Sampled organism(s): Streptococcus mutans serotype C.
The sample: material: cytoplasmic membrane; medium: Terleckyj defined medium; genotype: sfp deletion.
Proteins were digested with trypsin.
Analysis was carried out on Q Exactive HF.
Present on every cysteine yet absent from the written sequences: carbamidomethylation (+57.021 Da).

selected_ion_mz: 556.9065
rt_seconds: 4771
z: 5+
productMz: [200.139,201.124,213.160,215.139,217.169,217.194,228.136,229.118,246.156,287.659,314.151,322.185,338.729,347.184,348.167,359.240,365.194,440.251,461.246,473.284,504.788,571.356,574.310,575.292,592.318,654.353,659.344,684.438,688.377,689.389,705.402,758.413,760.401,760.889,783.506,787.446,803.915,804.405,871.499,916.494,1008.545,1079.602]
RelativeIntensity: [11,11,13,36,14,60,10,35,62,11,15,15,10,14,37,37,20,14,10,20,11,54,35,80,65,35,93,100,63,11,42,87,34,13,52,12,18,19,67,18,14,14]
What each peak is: y6 659.344, y7 758.413, b5-NH3 575.292, y8 871.499, b5 592.318, b6-NH3 688.377, y2 246.156, b6 705.402, b3-NH3 348.167, y3 359.240, y12²⁺ 654.353, internal VE 229.118, b5-H2O 574.310, y14²⁺ 760.401, y4 473.284, b3 365.194, y15²⁺ 803.915, b8-NH3 916.494, internal AHL 322.185, b3-H2O 347.184, y10 1079.602, y9 1008.545, internal IV 213.160, b7-NH3 787.446, b5-H2O²⁺ 287.659, a2 200.139, internal VE-CO 201.124, y9²⁺ 504.788, b4-NH3 461.246, b2 228.136
Ranking:
#1 QVHINIVEIKSPDLDAHLVGENIAR [99%]
PTMs: none
Elemental formula: C122H202N36O38
Precursor error: -0.7 ppm
Bond coverage: 15 of 24
Protein: Small ribosomal subunit protein uS3 (rpsC, P59186)
Location: 97-121
Residues the ladder does not order: Q1-V2, I4-N5, V7-K10, P12-D13, L14-D15, G20-E21, A24-R25